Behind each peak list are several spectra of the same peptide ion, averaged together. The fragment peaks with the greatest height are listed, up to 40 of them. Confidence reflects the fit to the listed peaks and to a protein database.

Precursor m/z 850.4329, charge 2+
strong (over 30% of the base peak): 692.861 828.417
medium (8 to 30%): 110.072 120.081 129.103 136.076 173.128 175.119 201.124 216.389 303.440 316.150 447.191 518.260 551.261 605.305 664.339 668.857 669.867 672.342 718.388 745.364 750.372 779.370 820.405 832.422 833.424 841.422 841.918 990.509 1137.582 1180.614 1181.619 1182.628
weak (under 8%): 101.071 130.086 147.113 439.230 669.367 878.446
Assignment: TVDMVFGLYRQNTR (90%)
Modified residues: none
Formula: C74H118N22O22S
Calculated monoisotopic mass: 1698.8512 Da
Share of listed intensity explained: 48%
Matched peaks: 692.861 [y11²⁺], 175.119 [y1], 1137.582 [y9-NH3], 841.918 [precursor-NH3²⁺], 316.150 [b3], 841.422 [precursor-H2O²⁺], 173.128 [a2], 136.076 [Y immonium], 990.509 [y8-NH3], 447.191 [b4], 201.124 [b2], 820.405 [y6-NH3], 120.081 [F immonium], 101.071 [Q immonium]

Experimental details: The material is from Escherichia coli. Fragmentation by HCD.